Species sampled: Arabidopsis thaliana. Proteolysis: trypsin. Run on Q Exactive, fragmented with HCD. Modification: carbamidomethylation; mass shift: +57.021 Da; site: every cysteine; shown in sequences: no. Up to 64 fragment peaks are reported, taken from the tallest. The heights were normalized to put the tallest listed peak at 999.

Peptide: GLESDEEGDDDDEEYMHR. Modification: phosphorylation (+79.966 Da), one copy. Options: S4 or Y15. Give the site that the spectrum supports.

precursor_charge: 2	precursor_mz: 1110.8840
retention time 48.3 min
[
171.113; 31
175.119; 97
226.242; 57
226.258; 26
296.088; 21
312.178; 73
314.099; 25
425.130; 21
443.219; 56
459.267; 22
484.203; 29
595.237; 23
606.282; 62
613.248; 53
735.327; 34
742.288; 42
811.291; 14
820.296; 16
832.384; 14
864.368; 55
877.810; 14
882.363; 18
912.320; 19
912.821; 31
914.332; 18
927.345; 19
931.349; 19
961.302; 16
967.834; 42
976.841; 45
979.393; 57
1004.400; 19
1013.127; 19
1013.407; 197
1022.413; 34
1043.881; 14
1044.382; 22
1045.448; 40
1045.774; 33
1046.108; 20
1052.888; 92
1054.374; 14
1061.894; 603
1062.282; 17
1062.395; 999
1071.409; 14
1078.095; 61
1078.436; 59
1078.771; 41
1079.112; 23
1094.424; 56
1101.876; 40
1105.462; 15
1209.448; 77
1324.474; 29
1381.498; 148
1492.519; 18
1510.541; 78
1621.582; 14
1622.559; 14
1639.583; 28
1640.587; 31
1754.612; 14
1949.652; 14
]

ion(s): y9 at 1209.448, y11 at 1381.498 and y12 at 1510.541 | fits: S4 | does not fit: Y15. So it is S4: GLES[Phospho]DEEGDDDDEEYMHR.

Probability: 0.99
Fragment assignments:
m/z 175.119: y1 +R
m/z 312.178: y2 +H
m/z 443.219: y3 +M
m/z 606.282: y4 +Y
m/z 735.327: y5 +E
m/z 864.368: y6 +E
m/z 979.393: y7 +D
m/z 1094.424: y8 +D
m/z 1209.448: y9 +D
m/z 1324.474: y10 +D
m/z 1381.498: y11 +G
m/z 1510.541: y12 +E
m/z 1639.583: y13 +E
m/z 820.296: y13^2+
m/z 1754.612: y14 +D
m/z 877.810: y14^2+
m/z 961.302: y15^2+ +S[Phospho]
m/z 171.113: b2 +GL
m/z 1492.519: y12-H2O
m/z 1621.582: y13-H2O
m/z 1622.559: y13-NH3
m/z 811.291: y13-H2O^2+
m/z 912.320: y15-H3PO4^2+
m/z 976.841: y16-H3PO4^2+
m/z 484.203: b5-H3PO4
m/z 613.248: b6-H3PO4
m/z 742.288: b7-H3PO4
m/z 914.332: b9-H3PO4
m/z 1061.894: precursor-H3PO4^2+
m/z 1101.876: precursor-H2O^2+
m/z 912.821: y15-H3PO4^2+ isotope
m/z 1062.395: precursor-H3PO4^2+ isotope
m/z 1640.587: y13 isotope